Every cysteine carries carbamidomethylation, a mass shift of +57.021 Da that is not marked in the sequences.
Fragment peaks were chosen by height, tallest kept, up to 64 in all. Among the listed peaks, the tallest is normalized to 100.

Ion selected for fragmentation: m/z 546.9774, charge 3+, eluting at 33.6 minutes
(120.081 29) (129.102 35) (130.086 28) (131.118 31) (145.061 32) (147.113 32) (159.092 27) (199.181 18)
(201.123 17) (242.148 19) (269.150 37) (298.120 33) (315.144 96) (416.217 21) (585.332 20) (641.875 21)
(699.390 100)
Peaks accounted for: y1 147.113, y11^2 585.332, y12^2 641.875, y13^2 699.390, b2 242.148, y1-H2O 129.102, y1-NH3 130.086
What it could be:
* LQDLTGARPQLEGLK 0.90
PTMs: none
Mass error: +0.2 ppm
Bonds covered: 4 of 14
Protein: Acylamino-acid-releasing enzyme (CCNA_03355, A0A0H3CC42)
Location: 392-406
Taxon: Caulobacter vibrioides
Order taken from the database: L1-Q2, T5-L14

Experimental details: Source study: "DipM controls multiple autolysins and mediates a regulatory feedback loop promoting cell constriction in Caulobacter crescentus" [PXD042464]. The origin of the sample is Caulobacter vibrioides. Sample conditions: strain: NA1000 derivative; material: cells; extract: anti-FLAG co-immunoprecipitation after formaldehyde crosslinking. Enzyme used for proteolysis: trypsin. Which instrument and fragmentation? Q Exactive Plus and HCD.